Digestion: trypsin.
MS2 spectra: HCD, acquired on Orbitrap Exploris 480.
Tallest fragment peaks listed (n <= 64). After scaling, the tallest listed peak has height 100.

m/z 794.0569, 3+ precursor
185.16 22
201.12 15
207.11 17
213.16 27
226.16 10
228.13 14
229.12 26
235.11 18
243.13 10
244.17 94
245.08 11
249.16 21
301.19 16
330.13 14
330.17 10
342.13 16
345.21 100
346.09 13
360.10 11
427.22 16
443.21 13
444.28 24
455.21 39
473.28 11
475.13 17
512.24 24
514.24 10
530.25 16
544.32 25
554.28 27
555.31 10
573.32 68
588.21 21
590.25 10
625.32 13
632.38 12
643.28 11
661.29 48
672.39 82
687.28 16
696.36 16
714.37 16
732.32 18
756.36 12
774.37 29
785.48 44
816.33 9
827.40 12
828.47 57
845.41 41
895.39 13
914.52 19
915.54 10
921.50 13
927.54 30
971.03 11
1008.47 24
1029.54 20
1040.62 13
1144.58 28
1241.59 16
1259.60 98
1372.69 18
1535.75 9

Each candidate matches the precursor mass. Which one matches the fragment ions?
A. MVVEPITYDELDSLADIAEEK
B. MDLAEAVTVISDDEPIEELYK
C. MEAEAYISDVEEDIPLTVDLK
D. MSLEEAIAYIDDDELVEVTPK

The peptide is MSLEEAIAYIDDDELVEVTPK (D). Compare the matched b and y ions: 0 for A, 0 for B, 2 for C and 17 for D.

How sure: 0.99
Ion assignments: 244.17 -> y2, 345.21 -> y3, 444.28 -> y4, 573.32 -> y5, 672.39 -> y6, 785.48 -> y7, 914.52 -> y8, 1029.54 -> y9, 1144.58 -> y10, 1259.60 -> y11, 1372.69 -> y12, 1535.75 -> y13, 590.25 -> b5, 661.29 -> b6, 774.37 -> b7, 845.41 -> b8, 1008.47 -> b9, 226.16 -> y2-H2O, 555.31 -> y5-H2O, 1241.59 -> y11-H2O, 643.28 -> b6-H2O, 756.36 -> b7-H2O, 827.40 -> b8-H2O, 185.16 -> int LV-CO, 201.12 -> int SL, 207.11 -> int AY-CO, 213.16 -> int LV, 229.12 -> int ID, 235.11 -> int AY, 243.13 -> int LE, 245.08 -> int DE, 330.13 -> int EEA, 330.17 -> int SLE, 346.09 -> int DDD, 360.10 -> int DDE, 427.22 -> int EVTP, 475.13 -> int DDDE